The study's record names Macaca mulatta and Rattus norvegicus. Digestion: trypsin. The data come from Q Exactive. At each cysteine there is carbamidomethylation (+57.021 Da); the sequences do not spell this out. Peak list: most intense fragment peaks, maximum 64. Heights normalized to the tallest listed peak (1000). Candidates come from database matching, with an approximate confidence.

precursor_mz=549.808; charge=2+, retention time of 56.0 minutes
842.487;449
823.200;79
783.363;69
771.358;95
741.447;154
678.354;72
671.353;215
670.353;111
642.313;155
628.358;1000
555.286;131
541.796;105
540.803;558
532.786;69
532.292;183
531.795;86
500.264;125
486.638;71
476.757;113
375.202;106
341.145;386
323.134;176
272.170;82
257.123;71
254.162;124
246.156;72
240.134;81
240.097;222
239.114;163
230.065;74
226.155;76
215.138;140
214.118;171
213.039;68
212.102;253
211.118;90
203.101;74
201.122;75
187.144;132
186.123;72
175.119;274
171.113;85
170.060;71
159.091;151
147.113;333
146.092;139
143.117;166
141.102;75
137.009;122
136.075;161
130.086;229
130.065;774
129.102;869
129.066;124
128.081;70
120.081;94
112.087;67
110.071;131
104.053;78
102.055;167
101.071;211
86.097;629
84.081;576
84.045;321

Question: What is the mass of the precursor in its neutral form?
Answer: 1097.601 Da. Working: subtract the proton mass 1.00728 from the m/z, then multiply by 2.

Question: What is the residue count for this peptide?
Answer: Its length is 9 residues.

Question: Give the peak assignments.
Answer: 84.045 -> imm. Q-NH3; 84.081 -> imm. K-NH3; 86.097 -> imm. L/I; 101.071 -> a1; 104.053 -> imm. M; 112.087 -> imm. R-NH3; 129.102 -> y1-H2O; 130.086 -> y1-NH3; 147.113 -> y1; 239.114 -> b2-H2O; 240.097 -> b2-NH3; 257.123 -> b2; 341.145 -> b3-NH3; 375.202 -> y3; 476.757 -> b8++; 540.803 -> precursor-H2O++; 628.358 -> y5; 741.447 -> y6; 842.487 -> y7

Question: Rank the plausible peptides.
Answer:
1. QQTLPRPMK	firm

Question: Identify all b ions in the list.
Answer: b2 and b8.

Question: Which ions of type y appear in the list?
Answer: y1, y3, y5, y6 and y7.

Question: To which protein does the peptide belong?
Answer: Protein bassoon (Bsn, O88778, Rattus norvegicus), residues 2830 to 2838 (other genes whose proteins hold it: 2).